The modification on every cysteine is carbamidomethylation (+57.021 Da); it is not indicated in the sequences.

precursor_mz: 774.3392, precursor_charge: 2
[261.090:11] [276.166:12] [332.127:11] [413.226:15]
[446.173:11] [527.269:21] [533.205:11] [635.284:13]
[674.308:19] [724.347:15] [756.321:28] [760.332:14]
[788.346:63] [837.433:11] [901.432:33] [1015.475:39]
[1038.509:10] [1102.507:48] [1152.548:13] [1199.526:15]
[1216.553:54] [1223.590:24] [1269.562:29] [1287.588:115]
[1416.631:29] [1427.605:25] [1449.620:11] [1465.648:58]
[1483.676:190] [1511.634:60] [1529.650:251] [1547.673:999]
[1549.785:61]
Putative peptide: MEANSNLNM[Oxidation]NHTR
Estimated confidence: 0.99
Modifications: oxidation on M9; Calculated mass: 1546.6617 Da; Intensity explained: 69%
Explained peaks: 261.090 is b2, 276.166 is y2, 332.127 is b3, 413.226 is y3, 446.173 is b4, 527.269 is y4, 533.205 is b5, 674.308 is y5, 724.347 is y6-CH4SO, 760.332 is b7, 788.346 is y6, 837.433 is y7-CH4SO, 901.432 is y7, 1015.475 is y8, 1038.509 is y9-CH4SO, 1102.507 is y9, 1152.548 is y10-CH4SO, 1199.526 is y10-NH3, 1216.553 is y10, 1223.590 is y11-CH4SO, 1287.588 is y11, 1416.631 is y12, 1547.673 is precursor

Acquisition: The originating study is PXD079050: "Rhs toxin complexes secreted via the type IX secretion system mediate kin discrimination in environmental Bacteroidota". Sampled organism(s): Chryseobacterium nematophagum. Conditions of this sample: material: culture supernatant (secreted proteins); genotype: wild type; time: overnight culture; extract: TCA precipitation. Digestion of the proteins employed trypsin. Acquisition instrument: timsTOF HT.